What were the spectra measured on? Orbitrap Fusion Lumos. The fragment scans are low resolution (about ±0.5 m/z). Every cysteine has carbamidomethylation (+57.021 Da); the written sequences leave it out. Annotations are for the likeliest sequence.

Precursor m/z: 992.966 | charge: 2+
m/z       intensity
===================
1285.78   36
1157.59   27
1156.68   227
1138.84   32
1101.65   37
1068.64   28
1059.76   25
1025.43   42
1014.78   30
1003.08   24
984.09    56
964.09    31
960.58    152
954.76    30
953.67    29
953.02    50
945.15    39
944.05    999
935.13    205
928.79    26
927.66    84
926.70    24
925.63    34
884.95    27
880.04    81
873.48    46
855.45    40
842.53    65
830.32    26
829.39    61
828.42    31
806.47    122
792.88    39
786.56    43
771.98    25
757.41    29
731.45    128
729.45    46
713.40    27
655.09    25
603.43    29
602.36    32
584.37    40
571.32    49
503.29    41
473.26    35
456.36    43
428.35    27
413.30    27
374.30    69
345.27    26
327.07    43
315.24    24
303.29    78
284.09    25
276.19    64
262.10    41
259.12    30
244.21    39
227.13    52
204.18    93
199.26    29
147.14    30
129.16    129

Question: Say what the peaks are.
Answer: y1 (147.14), y2 (204.18), y3 (303.29), y4 (374.30), y5 (503.29), y7 (729.45), y8 (786.56), y9 (873.48), y10 (960.58), y12 (1156.68), y13 (1285.78), y15^2 (771.98), b2 (276.19), b4 (571.32), b6 (829.39), b8 (1025.43), y1-H2O (129.16), y17-H3PO4^2 (880.04), b2-NH3 (259.12), b3-H3PO4 (345.27), b4-H3PO4 (473.26), b5-H3PO4 (602.36), b6-H3PO4 (731.45), b7-H3PO4 (828.42), b8-H3PO4 (927.66), b10-H3PO4 (1101.65), b14-H3PO4^2 (757.41), y16-H3PO4^2 or b14^2 (806.47), prec-H3PO4^2 (944.05), prec-H2O^2 (984.09), b6 13C (830.32), b8-H3PO4 13C (928.79), y12 13C (1157.59)

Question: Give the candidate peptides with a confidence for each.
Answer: KFS(+79.97)KEEPVSSGPEEAVGK
Confidence: firm
Also possible: -

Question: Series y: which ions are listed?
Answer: y1, y2, y3, y4, y5, y7, y8, y9, y10, y12, y13 and y15.